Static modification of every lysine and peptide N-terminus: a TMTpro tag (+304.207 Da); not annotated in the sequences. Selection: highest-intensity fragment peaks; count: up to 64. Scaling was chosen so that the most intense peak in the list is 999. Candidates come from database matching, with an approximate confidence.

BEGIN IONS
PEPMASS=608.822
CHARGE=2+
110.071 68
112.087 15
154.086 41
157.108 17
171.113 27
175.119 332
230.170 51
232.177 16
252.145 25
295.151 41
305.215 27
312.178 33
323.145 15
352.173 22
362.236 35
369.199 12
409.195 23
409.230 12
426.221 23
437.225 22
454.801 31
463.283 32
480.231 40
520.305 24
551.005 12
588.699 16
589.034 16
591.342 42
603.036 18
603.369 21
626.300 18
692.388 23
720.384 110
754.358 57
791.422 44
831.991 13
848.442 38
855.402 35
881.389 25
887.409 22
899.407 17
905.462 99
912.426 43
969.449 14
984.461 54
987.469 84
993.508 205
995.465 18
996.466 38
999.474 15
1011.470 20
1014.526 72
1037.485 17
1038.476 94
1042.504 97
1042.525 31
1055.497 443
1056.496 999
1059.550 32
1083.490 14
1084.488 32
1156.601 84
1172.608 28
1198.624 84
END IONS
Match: GTGAEAGGHR
Match confidence: 0.99
Runners-up: -
Chemical formula: C43[13C]7H82N16[15N]2O17; Intensity explained: 32%; Bond coverage: 9 of 9; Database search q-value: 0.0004; Source protein: Papilin (Papln, Q9EPX2); Neutral mass: 1215.629 Da; Order not fixed by the main ion series: none
What each peak is:
ion	m/z
Imm-H	110.07
Imm-R-NH3	112.09
y1-H2O	157.11
y1	175.12
y2-NH3	295.15
intact tag	305.22
y2	312.18
internal AGGH	323.15
y3-NH3	352.17
b1	362.24
y3	369.20
y4-NH3	409.20
y4	426.22
b2	463.28
y5-NH3	480.23
b3	520.31
b4	591.34
y6	626.30
a5	692.39
b5	720.38
y8	754.36
b6	791.42
b7	848.44
y9	855.40
b8	905.46
a9	1014.53
b9	1042.53

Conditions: The sample originates from Mus musculus. Sample conditions: strain: C57BL/6J; genotype: wild type; mixed in run: ages 6, 15, 24 and 30 months. Protease: trypsin. Run on Orbitrap Fusion Lumos.